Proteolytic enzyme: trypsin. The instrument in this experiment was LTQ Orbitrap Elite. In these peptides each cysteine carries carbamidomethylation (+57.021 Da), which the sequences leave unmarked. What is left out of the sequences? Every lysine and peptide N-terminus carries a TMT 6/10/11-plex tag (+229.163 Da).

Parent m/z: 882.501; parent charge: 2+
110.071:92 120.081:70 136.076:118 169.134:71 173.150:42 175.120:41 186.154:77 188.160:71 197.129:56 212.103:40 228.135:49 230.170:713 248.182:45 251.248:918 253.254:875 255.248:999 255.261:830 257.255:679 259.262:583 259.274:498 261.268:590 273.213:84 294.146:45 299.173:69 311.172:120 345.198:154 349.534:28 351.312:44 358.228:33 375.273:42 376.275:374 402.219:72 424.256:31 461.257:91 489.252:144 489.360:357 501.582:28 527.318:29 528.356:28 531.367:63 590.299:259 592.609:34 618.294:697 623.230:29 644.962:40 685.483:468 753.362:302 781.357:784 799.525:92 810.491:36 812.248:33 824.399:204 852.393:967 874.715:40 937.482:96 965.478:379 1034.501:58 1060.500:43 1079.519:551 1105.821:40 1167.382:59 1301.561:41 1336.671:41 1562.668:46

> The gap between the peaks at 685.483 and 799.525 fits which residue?
The two peaks differ by 114.042; this matches asparagine (N), residue mass 114.043.

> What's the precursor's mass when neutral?
The expression (m/z − 1.00728) × 2 evaluates to 1762.987 Da.

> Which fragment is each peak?
376.275 y1 | 489.360 y2 | 685.483 y4 | 799.525 y5 | 345.198 b1 | 402.219 b2 | 489.252 b3 | 618.294 b4 | 781.357 b5 | 852.393 b6 | 965.478 b7 | 1079.519 b8 | 461.257 a3 | 590.299 a4 | 753.362 a5 | 824.399 a6 | 937.482 a7 | 299.173 int. AIN | 311.172 int. NPV | 424.256 int. INPV | 136.076 immonium Y | 230.170 intact tag

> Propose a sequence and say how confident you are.
* DGSEYAINPVIK [99%]

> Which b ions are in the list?
b1, b2, b3, b4, b5, b6, b7 and b8.

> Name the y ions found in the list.
y1, y2, y4 and y5.